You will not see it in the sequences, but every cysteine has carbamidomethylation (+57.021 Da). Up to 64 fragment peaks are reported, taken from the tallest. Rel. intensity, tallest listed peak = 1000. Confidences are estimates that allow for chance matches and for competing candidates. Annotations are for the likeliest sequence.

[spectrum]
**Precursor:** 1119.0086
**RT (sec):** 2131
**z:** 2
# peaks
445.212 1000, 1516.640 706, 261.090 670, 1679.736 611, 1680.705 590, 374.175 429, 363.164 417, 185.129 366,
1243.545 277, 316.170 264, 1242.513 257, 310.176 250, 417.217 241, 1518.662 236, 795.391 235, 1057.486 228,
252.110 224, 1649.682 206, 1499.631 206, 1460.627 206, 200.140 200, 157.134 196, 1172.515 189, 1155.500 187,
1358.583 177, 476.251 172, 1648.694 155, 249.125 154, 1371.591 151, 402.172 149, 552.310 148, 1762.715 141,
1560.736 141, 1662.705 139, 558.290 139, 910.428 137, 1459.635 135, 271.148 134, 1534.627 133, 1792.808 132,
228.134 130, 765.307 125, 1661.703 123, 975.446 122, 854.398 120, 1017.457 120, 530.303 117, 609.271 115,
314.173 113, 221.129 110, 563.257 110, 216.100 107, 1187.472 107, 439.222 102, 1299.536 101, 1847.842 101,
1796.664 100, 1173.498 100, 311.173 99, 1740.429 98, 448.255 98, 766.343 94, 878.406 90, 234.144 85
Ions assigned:
mz,ion
310.176,y2 +YK
439.222,y3 +E
552.310,y4 +L
795.391,y6 +NE
910.428,y7 +D
1057.486,y8 +F
1172.515,y9 +D
1243.545,y10 +A
1358.583,y11 +D
1459.635,y12 +T
1516.640,y13 +G
1679.736,y14 +Y
1792.808,y15 +I
185.129,b2 +AL
316.170,b3 +M
445.212,b4 +E
558.290,b5 +I
1155.500,y9-NH3
1499.631,y13-NH3
1661.703,y14-H2O
1662.705,y14-NH3
157.134,a2
417.217,a4
530.303,a5
261.090,internal ME
374.175,internal LME
1460.627,y12 iso1
Proposed peptide: ALMEIYGTDADFDNELEYK (prob. 99%)
Modified residues: none | Formula: C99H145N21O36S | Observed mass: 2236.003 Da | Order not fixed by the main ion series: A1-L2, N14-E15, Y18-K19

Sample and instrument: Sample conditions: organism: Plasmodium falciparum; strain: NF54; extract: streptavidin pull-down of biotinylated proteins; method: nanoLC-MS/MS Orbitrap Exploris 480 DDA positive mode. Enzyme used for proteolysis: trypsin. Dissociation method: HCD.